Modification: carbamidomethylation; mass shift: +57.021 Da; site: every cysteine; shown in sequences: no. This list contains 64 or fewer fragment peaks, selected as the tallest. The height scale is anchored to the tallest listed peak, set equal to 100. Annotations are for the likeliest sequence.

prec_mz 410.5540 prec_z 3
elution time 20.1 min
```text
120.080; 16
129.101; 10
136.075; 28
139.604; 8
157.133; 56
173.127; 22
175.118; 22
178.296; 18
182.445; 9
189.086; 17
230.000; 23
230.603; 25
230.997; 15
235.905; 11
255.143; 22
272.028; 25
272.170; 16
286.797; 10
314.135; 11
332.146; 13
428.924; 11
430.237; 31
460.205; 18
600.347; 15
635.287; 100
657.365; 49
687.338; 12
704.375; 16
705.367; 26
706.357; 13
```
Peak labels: 657.365 is y7, 430.237 is y4, 230.603 is b4^2, 175.118 is y1, 255.143 is y2-NH3, 460.205 is b4, 272.170 is y2, 600.347 is y6, 332.146 is b3, 687.338 is b7, 314.135 is b3-H2O
Interpretation: HGHQLGGLSAPR (confidence 99%)
PTMs: none
Formula: C52H84N20O15
Precursor mass error: -1.9 ppm
Explained intensity: 35%
Precursor neutral mass: 1228.640 Da
Order not fixed by the main ion series: H1-H3, S9-A10

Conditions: Proteins were digested with trypsin. The measurements used LTQ Orbitrap Elite as the mass spectrometer and HCD for fragmentation.